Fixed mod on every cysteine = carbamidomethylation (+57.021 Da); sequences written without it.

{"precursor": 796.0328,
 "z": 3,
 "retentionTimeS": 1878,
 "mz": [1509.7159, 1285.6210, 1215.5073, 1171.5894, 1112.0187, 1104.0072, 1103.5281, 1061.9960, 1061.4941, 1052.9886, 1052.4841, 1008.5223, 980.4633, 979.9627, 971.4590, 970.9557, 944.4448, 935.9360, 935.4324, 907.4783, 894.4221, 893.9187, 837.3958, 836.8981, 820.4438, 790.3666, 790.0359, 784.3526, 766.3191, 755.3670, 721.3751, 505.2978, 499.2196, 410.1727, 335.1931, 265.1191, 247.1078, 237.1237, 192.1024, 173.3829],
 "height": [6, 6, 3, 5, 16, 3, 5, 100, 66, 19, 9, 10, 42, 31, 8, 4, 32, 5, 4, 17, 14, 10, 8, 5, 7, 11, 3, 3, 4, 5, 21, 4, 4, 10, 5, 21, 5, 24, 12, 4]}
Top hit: YTYATNYSHNYTSVSEGLTSK
Chance of being right: 0.99
Modifications: none
Mass error: +0.2 ppm
Explained intensity: 95%
Backbone bonds with an ion: 15 of 20
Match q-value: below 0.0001
Protein match: Leucine-specific-binding protein (livK, A0A0D8FQH3)
Location: 295-315
Neutral mass: 2385.077 Da
Stretches of unproven order: S8-H9, S15-E16, G17-L18, T19-K21
Peak labels: 1061.9960 (y19++ isotope), 1061.4941 (y19++), 980.4633 (y18++ isotope), 944.4448 (y17++), 979.9627 (y18++), 237.1237 (a2), 265.1191 (b2), 721.3751 (y7), 1052.9886 (y19-NH3++), 907.4783 (y9), 1112.0187 (y20++), 894.4221 (y16++ isotope), 790.3666 (precursor-NH3+++), 893.9187 (y16++), 1008.5223 (y10), 410.1727 (b3-H2O), 1052.4841 (y19-H2O++), 971.4590 (y18-H2O++ isotope), 837.3958 (y15++ isotope), 820.4438 (y8), 1509.7159 (y14), 1285.6210 (y12), 1171.5894 (y11), 836.8981 (y15++), 335.1931 (y3), 247.1078 (b2-H2O), 935.9360 (y17-NH3++), 755.3670 (y14++), 505.2978 (y5), 499.2196 (b4), 935.4324 (y17-H2O++), 970.9557 (y18-H2O++), 1215.5073 (b10), 790.0359 (precursor-H2O+++)

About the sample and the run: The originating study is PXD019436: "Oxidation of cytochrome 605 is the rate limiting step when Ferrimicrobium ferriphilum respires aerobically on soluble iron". Taxon: Ferrimicrobium acidiphilum DSM 19497. Conditions of this sample: strain: DSM 19497; material: cells. The sample was digested using trypsin. The measurements used Orbitrap Fusion as the mass spectrometer and HCD for fragmentation.